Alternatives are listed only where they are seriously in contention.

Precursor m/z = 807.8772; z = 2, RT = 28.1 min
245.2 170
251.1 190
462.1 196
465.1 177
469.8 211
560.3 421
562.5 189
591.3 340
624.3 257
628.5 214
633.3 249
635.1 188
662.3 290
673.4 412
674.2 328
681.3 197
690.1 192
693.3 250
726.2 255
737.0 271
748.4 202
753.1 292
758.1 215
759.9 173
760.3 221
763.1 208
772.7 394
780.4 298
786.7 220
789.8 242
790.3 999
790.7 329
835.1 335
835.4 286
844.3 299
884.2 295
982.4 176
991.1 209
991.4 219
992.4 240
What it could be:
1) AAC(cam)SPHGVSDANTLSK: 99%
Elemental formula: C65H107N21O25S
Error: -4.3 ppm
Share of listed intensity explained: 26%
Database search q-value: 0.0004
Source protein: NAD(P)(+)--arginine ADP-ribosyltransferase (AB1Y20_016448, A0AB34IFX3)
Observed mass: 1613.740 Da
Residues the ladder does not order: C3-H6, N12-K16
Peaks accounted for:
245.2 170 ?
251.1 190 ?
462.1 196 ?
465.1 177 ?
469.8 211 ?
560.3 421 ?
562.5 189 y5
591.3 340 ?
624.3 257 b6
628.5 214 ?
633.3 249 y6
635.1 188 ?
662.3 290 ?
673.4 412 ?
674.2 328 ?
681.3 197 b7
690.1 192 ?
693.3 250 ?
726.2 255 ?
737.0 271 y14²⁺
748.4 202 y7
753.1 292 ?
758.1 215 ?
759.9 173 ?
760.3 221 ?
763.1 208 ?
772.7 394 y15²⁺
780.4 298 b8
786.7 220 ?
789.8 242 ?
790.3 999 ?
790.7 329 ?
835.1 335 y8
835.4 286 ?
844.3 299 ?
884.2 295 ?
982.4 176 b10
991.1 209 ?
991.4 219 y10
992.4 240 ?

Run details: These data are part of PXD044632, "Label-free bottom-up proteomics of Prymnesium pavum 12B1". The sample derives from Prymnesium parvum. Conditions of this sample: strain: 12B1; material: lyophilized cell pellet; extract: tryptic peptides (urea/SDS lysate). Cleaved with trypsin. The peptide ions were fragmented by CID; the mass spectrometer was Orbitrap Fusion. Fragment masses are of low resolution, good to about 0.5 m/z.